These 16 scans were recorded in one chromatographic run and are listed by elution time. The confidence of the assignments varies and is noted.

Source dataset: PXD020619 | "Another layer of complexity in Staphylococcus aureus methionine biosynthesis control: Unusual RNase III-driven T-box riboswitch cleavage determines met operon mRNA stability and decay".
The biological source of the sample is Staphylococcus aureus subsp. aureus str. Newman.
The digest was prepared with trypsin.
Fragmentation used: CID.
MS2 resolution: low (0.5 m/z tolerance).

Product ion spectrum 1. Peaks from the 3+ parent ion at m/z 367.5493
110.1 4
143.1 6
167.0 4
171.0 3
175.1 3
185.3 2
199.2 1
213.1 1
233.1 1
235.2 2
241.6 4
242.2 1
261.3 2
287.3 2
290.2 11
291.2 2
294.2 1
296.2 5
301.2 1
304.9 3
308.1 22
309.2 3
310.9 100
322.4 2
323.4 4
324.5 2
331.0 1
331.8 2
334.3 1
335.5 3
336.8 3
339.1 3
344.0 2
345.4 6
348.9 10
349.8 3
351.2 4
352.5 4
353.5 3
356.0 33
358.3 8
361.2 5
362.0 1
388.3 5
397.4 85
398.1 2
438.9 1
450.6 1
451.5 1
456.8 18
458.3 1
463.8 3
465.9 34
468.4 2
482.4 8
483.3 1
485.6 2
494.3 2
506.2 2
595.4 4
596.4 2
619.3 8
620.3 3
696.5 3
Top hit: GLHPTLIH(cam)R
Confidence in the match: fairly confident
Peaks accounted for:
397.4 → y6++
465.9 → y7++
308.1 → b3
456.8 → y7-H2O++
290.2 → b3-H2O
348.9 → y5++
482.4 → y3
619.3 → b6
143.1 → a2
351.2 → y2-H2O
595.4 → y4
110.1 → imm. H
463.8 → b8++
696.5 → y5
175.1 → y1
171.0 → b2
620.3 → b6 isotope
596.4 → y4 isotope
483.3 → y3 isotope

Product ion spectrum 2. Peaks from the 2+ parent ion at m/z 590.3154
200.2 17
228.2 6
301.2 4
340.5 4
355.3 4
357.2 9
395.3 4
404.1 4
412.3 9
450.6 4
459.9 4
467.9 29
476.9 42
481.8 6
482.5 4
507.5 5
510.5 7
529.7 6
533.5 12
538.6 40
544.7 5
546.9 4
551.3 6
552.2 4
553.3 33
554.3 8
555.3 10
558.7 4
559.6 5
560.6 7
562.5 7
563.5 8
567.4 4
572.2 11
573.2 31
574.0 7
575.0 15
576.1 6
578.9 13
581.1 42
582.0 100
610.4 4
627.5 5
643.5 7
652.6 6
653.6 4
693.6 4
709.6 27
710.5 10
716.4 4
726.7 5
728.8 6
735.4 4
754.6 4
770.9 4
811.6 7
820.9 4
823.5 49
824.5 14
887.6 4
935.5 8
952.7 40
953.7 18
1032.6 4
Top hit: NIENGVAH(cam)IR
Confidence in the match: leaning
Peaks accounted for:
823.5 → y7
581.1 → prec-H2O++
476.9 → y8++
952.7 → y8
553.3 → y4
467.9 → y8-H2O++
709.6 → y6
953.7 → y8 isotope
200.2 → a2
824.5 → y7 isotope
533.5 → y9++
710.5 → y6 isotope
412.3 → y7++
357.2 → b3
935.5 → y8-NH3
554.3 → y4 isotope
228.2 → b2
355.3 → y6++

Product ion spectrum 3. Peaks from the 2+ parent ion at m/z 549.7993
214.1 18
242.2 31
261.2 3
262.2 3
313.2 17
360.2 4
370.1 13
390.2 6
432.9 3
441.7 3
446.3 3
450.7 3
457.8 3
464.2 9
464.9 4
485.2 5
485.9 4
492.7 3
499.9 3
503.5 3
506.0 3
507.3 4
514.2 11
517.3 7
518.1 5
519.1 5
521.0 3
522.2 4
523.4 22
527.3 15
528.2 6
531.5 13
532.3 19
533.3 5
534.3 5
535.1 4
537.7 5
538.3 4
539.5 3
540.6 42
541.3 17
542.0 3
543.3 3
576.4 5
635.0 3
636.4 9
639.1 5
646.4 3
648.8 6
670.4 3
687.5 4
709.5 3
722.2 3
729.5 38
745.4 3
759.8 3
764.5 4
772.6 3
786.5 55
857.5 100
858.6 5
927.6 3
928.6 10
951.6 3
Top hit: (cam)-IAAGPEIQSR
Confidence in the match: fairly confident
Peaks accounted for:
857.5 → y8
786.5 → y7
540.6 → prec-H2O++
729.5 → y6
242.2 → b2
214.1 → a2
313.2 → b3
370.1 → b4
928.6 → y9
390.2 → y3
858.6 → y8 isotope
709.5 → b7
262.2 → y2
503.5 → y4

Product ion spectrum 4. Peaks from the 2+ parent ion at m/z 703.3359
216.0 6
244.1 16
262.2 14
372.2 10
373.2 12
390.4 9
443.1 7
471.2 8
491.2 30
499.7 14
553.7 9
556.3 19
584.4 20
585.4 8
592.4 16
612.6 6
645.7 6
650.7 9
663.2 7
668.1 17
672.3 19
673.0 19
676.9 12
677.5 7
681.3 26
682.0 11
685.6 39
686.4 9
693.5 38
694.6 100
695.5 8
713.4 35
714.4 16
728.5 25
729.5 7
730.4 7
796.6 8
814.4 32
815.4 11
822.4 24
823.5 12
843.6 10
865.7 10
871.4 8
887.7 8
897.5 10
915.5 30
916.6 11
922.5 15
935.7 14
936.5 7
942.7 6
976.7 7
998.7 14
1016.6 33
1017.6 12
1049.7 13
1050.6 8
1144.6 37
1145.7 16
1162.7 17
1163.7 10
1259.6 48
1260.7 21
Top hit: none found

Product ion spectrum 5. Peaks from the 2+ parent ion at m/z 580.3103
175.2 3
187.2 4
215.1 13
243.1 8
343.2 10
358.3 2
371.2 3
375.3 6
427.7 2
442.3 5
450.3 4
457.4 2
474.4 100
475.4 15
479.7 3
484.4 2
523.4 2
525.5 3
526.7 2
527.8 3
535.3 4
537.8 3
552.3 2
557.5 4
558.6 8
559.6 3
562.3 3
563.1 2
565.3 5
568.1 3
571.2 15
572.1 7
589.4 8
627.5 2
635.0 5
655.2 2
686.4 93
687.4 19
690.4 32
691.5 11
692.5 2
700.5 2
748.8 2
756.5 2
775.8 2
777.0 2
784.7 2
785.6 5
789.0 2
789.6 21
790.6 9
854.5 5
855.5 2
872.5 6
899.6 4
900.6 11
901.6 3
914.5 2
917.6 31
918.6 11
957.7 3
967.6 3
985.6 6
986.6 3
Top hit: none found

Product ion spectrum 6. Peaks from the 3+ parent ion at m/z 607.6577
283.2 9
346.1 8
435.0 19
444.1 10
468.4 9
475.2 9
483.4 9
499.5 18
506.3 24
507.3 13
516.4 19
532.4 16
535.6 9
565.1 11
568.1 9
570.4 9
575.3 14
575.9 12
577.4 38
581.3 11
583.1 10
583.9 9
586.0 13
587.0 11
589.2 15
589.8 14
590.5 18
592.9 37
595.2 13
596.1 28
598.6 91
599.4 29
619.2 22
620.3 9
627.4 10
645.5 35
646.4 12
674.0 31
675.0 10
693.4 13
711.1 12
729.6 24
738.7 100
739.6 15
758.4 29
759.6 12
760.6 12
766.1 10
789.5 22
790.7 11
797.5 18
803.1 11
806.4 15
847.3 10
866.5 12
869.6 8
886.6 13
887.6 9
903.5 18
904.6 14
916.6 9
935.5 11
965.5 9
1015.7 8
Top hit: (cam)-C(cam)KEFALEQIELQKK
Confidence in the match: tentative
Alternatives: C(cam)K(cam)EFALEQIELQKK (doubtful)
Peaks accounted for for the first candidate:
738.7 → y12++
645.5 → y5
674.0 → y11++
758.4 → y6
516.4 → y4
532.4 → b8++
806.4 → b6
693.4 → b5
886.6 → y7
759.6 → y6 isotope
646.4 → y5 isotope
565.1 → y9++
935.5 → b7
627.4 → y5-H2O
475.2 → b3
887.6 → y7 isotope
468.4 → b7++
1015.7 → y8
346.1 → b2

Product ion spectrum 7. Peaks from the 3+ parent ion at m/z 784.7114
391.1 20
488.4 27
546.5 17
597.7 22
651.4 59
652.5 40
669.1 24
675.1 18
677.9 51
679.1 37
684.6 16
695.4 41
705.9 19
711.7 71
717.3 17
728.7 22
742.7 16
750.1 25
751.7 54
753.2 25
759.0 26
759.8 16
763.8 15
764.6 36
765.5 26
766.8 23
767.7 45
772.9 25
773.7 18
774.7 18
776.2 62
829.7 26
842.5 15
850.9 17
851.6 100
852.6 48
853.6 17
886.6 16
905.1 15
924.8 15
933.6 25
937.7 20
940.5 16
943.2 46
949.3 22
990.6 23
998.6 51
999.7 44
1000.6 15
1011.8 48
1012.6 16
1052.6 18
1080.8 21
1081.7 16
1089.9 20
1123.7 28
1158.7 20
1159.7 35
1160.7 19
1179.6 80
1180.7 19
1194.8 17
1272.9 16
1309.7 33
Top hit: SDQHNLKEQ(deam)LC(cam)FSLYNAQR
Confidence in the match: leaning
Alternatives: SDQHNLKEQLC(cam)FSLYNAQR at M+1 (doubtful)
Peaks accounted for for the first candidate:
851.6 → y7 or b14++
651.4 → y5
751.7 → b12++
677.9 → b11++
998.6 → y8
1011.8 → y16++
943.2 → y15++
695.4 → b6
764.6 → y6
488.4 → y4
829.7 → y13++
1080.8 → b18-H2O++
1158.7 → y9
1089.9 → b18++
1194.8 → b10
842.5 → b14-H2O++

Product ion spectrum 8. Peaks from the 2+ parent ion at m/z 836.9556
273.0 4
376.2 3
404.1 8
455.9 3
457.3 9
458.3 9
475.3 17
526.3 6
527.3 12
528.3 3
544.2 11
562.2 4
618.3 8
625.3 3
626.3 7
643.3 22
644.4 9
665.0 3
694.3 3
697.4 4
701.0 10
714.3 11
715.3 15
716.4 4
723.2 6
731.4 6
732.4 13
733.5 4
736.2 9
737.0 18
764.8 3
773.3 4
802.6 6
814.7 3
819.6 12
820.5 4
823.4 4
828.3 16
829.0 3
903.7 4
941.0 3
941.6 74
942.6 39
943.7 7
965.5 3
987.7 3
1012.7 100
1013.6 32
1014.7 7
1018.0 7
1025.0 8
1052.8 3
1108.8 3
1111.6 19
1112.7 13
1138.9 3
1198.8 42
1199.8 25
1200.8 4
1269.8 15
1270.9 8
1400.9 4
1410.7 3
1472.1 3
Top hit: (cam)-SGAMASVAPIISEVKR
Confidence in the match: leaning
Peaks accounted for:
1012.7 → y9
941.6 → y8
1198.8 → y11
1013.6 → y9 isotope
1199.8 → y11 isotope
643.3 → b7-H2O
1111.6 → y10
475.3 → b5
828.3 → prec-H2O++
1269.8 → y12
715.3 → b8-NH3
732.4 → b8
1112.7 → y10 isotope
544.2 → b6-H2O
714.3 → b8-H2O
701.0 → y13++
644.4 → b7-H2O isotope
457.3 → b5-H2O
618.3 → y5
404.1 → b4
1270.9 → y12 isotope
731.4 → y6
1400.9 → y13
716.4 → b8-NH3 isotope
273.0 → b3
562.2 → b6
733.5 → b8 isotope
376.2 → a4

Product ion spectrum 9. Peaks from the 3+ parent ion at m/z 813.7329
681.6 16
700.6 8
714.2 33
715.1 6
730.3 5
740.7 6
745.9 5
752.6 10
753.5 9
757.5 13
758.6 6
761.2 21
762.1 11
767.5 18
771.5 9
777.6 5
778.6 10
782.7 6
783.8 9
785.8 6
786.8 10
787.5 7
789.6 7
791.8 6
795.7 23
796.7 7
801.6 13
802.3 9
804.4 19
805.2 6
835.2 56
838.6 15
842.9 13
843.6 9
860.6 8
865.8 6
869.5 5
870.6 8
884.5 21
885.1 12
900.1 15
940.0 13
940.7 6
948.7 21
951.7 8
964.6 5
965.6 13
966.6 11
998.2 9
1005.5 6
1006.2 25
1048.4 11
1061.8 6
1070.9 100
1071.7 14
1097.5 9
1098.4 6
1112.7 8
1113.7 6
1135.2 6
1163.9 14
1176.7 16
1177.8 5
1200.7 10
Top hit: LGEEDQVFC(cam)K(cam)PQQTIEYIGK
Confidence in the match: fairly confident
Peaks accounted for:
1070.9 → y17++
835.2 → y13++
714.2 → y17+++
1006.2 → y16++
948.7 → y15++
884.5 → y14++
681.6 → y11++
1176.7 → y10
1163.9 → y19++
771.5 → b7
951.7 → y8
1135.2 → y18++
1177.8 → y10 isotope

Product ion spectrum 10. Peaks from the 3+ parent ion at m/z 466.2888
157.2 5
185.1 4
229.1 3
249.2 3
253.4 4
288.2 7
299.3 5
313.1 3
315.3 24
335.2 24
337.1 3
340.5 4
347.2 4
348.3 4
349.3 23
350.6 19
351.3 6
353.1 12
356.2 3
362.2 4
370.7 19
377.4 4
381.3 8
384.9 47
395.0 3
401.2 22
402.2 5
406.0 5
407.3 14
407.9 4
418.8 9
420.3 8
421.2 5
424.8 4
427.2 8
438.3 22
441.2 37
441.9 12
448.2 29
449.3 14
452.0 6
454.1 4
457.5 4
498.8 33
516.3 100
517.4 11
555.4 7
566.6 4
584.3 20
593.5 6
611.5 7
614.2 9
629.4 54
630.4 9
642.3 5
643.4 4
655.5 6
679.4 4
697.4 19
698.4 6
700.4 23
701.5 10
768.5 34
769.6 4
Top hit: LK(cam)DGILAIDLLR
Confidence in the match: tentative
Alternatives: (cam)-LKDGILAIDLLR (doubtful)
Peaks accounted for for the first candidate:
516.3 → y4
629.4 → y5
384.9 → b7++
441.2 → b8++
768.5 → b7
498.8 → b9++
315.3 → y5++
349.3 → b6++
700.4 → y6
401.2 → y3
584.3 → b5
697.4 → b6
350.6 → y6++
407.3 → y7++
517.4 → y4 isotope
701.5 → y6 isotope
630.4 → y5 isotope
288.2 → y2
555.4 → b10++
698.4 → b6 isotope
402.2 → y3 isotope
299.3 → b2
769.6 → b7 isotope

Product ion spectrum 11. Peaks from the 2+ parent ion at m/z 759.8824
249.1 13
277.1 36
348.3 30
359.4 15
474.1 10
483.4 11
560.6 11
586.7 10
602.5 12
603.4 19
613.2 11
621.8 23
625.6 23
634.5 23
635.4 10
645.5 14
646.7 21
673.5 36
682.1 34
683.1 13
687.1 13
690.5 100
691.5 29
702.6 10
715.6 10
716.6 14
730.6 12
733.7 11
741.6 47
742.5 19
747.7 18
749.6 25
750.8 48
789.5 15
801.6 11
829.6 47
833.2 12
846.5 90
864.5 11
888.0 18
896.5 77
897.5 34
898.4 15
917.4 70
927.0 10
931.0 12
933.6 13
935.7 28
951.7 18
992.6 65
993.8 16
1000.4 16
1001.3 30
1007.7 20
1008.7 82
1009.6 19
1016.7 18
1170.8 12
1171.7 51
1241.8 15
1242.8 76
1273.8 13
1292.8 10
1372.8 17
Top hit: FEAYGW(ox)NYLLVK
Confidence in the match: leaning
Peaks accounted for:
1008.7 → y8
1242.8 → y10
1171.7 → y9
750.8 → prec-H2O++
277.1 → b2
348.3 → b3
749.6 → y6
621.8 → y10++
1009.6 → y8 isotope
951.7 → y7
1372.8 → b11
359.4 → y3
249.1 → a2
933.6 → y7-H2O
1273.8 → b10
483.4 → a4

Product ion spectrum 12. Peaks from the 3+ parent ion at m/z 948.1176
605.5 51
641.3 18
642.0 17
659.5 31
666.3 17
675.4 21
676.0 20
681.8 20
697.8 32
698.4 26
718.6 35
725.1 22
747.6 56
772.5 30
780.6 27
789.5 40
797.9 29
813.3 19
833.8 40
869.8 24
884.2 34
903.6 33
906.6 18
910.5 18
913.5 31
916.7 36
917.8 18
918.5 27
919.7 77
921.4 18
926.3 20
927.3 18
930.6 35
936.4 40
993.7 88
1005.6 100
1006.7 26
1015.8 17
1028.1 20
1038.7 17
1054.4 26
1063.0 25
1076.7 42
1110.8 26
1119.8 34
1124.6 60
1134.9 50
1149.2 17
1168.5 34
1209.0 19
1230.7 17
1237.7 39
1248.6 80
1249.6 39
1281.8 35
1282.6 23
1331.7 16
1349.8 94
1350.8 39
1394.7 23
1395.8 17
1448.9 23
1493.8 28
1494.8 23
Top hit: YHFSYDPEEIIVTN(deam)GASEAIDTTLR
Confidence in the match: fairly confident
Peaks accounted for:
1005.6 → y9
1349.8 → y13
1248.6 → y12
919.7 → b16++
747.6 → b12++
605.5 → y5
1076.7 → y10
789.5 → y7
1350.8 → y13 isotope
1249.6 → y12 isotope
1281.8 → b10
718.6 → y6
1168.5 → b9
884.2 → b15++
1119.8 → b20++
772.5 → y7-NH3 or y15-H2O++
797.9 → b13++
1493.8 → b12
918.5 → y8
698.4 → b5
1006.7 → y9 isotope
1110.8 → b20-H2O++
1063.0 → b19++
1494.8 → b12 isotope
1394.7 → b11
1282.6 → b10 isotope
1448.9 → y14
725.1 → y14++
675.4 → y13++
813.3 → b6
641.3 → b10++
910.5 → b7
1015.8 → y19++
1230.7 → y12-H2O
1395.8 → b11 isotope

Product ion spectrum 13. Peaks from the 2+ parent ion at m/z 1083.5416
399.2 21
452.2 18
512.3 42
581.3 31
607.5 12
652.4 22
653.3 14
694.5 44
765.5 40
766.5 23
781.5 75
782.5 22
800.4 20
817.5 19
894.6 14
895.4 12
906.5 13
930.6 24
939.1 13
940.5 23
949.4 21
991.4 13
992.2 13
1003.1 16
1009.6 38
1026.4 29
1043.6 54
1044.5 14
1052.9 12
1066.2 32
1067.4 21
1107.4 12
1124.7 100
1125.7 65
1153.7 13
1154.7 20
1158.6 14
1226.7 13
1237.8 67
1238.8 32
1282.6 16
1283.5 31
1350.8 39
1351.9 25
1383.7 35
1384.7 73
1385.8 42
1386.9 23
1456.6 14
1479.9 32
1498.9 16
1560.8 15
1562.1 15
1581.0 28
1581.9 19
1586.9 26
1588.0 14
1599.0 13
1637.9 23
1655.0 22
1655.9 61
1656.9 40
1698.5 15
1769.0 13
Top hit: (cam)-VNQIGTLTETFDAIEMAQK
Confidence in the match: doubtful
Peaks accounted for:
512.3 → b4
765.5 → b7-H2O
1383.7 → y12
1655.0 → y15
652.4 → b6-H2O
399.2 → b3
1282.6 → y11
1560.8 → b14
1153.7 → y10

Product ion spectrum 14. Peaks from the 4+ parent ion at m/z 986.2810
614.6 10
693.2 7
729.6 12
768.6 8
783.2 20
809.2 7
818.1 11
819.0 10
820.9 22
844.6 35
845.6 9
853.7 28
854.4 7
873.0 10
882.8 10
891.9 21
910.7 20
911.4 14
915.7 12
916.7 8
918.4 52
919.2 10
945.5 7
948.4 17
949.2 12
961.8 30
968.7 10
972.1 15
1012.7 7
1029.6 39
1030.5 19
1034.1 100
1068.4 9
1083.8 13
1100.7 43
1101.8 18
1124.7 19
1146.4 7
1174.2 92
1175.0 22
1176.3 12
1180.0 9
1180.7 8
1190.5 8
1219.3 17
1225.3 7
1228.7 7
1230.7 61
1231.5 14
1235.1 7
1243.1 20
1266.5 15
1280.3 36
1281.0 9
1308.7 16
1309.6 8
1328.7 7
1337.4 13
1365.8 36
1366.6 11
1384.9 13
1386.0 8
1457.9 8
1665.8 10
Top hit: unassigned

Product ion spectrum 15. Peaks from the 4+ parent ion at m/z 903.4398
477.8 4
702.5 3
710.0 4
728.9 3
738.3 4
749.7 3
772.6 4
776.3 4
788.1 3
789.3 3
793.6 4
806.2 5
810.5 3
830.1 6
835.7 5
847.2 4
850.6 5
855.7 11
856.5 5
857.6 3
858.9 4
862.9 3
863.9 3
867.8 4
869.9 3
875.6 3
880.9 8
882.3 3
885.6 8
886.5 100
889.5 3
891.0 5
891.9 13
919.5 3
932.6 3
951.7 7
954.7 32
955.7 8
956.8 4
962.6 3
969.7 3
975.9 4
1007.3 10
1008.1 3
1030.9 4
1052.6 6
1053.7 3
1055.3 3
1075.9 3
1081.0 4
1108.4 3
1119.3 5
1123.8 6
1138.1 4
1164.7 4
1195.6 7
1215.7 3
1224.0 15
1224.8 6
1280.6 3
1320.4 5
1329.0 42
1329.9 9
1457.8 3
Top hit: HPVDVC(cam)FVPIGDN(deam)FTMGIDDASYAINEFIKPK
Confidence in the match: leaning
Peaks accounted for:
886.5 → y24+++
1329.0 → y24++
954.7 → b8
1224.0 → y22++
855.7 → b7
1007.3 → y18++
955.7 → b8 isotope
891.0 → y16++
856.5 → b7 isotope
1138.1 → y20++
1164.7 → b10
875.6 → y7
1280.6 → y23++

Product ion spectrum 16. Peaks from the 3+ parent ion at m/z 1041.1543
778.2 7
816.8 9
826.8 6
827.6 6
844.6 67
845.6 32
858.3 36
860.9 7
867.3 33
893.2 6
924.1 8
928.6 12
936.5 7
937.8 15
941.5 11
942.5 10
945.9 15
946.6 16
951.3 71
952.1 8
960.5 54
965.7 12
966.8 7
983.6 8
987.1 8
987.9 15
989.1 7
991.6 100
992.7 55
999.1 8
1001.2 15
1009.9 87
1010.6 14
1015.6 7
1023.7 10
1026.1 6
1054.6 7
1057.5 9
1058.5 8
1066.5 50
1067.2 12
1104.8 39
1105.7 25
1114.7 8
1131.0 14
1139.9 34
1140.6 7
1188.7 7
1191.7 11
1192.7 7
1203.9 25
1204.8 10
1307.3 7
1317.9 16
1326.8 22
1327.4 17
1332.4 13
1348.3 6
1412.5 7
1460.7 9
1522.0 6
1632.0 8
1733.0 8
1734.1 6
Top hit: (cam)-IEESDM(ox)YLHPDLDTWVIFPWTAGQGK
Confidence in the match: doubtful
Peaks accounted for:
991.6 → y9
1009.9 → b16++
951.3 → b15-H2O++
844.6 → y8
992.7 → y9 isotope
1104.8 → y10
858.3 → b14-H2O++
1139.9 → b18++
867.3 → b14++
845.6 → y8 isotope
1105.7 → y10 isotope
1203.9 → y11
1191.7 → b9
941.5 → b7
1204.8 → y11 isotope
816.8 → b13++
1733.0 → b14
1632.0 → b13
1192.7 → b9 isotope
1054.6 → b8
827.6 → y8-NH3
1734.1 → b14 isotope